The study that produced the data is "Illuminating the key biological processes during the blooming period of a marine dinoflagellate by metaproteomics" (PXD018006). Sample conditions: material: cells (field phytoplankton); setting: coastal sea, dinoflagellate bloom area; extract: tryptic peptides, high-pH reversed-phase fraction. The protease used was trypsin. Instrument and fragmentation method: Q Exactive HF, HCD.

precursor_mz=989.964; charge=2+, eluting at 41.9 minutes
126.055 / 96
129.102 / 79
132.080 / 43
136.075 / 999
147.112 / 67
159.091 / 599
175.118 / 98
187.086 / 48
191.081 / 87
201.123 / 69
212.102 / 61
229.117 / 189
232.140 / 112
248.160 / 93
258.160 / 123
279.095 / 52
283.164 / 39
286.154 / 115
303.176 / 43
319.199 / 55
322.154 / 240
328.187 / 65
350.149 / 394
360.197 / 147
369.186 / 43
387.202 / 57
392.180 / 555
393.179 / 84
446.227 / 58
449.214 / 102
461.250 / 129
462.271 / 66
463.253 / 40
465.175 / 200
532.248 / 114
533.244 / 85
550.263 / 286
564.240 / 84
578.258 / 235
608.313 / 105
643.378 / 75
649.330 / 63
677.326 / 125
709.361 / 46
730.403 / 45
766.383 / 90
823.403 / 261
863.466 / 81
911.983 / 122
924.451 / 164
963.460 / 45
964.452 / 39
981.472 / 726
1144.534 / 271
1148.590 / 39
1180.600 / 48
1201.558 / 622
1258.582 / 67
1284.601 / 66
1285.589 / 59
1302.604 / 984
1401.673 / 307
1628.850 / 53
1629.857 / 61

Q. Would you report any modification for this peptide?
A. No modification to report.

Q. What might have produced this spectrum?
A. LDYWVTGYGTGGTFTGAGR (99%)

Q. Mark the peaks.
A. imm Y 136.075, imm W 159.091, y1+ 175.118, a2+ 201.123, b2+ 229.117, y2+ 232.140, internal WV-CO 258.160, internal DY 279.095, internal WV 286.154, y3+ 303.176, internal YW-CO 322.154, internal YW 350.149, y4+ 360.197, internal WVT 387.202, b3+ 392.180, internal YWV 449.214, internal DYW 465.175, a4+ 550.263, internal DYWV 564.240, b4+ 578.258, y6+ 608.313, a5+ 649.330, b5+ 677.326, y7+ 709.361, y8+ 766.383, y9+ 823.403, y10+ 924.451, y11-H2O+ 963.460, y11-NH3+ 964.452, y11+ 981.472, y12+ 1144.534, y13+ 1201.558, y14-H2O+ 1284.601, y14+ 1302.604, y15+ 1401.673

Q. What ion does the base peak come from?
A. What appears at m/z 136.075 is imm Y, namely the immonium ion of tyrosine.

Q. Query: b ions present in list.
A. b2, b3, b4 and b5.

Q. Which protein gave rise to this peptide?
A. Tryptophan synthase beta chain-like PALP domain-containing protein (PCOR1329_LOCUS64410, A0ABN9W677, Prorocentrum cordatum), residues 90 to 108; it is shared, with other genes numbering 1.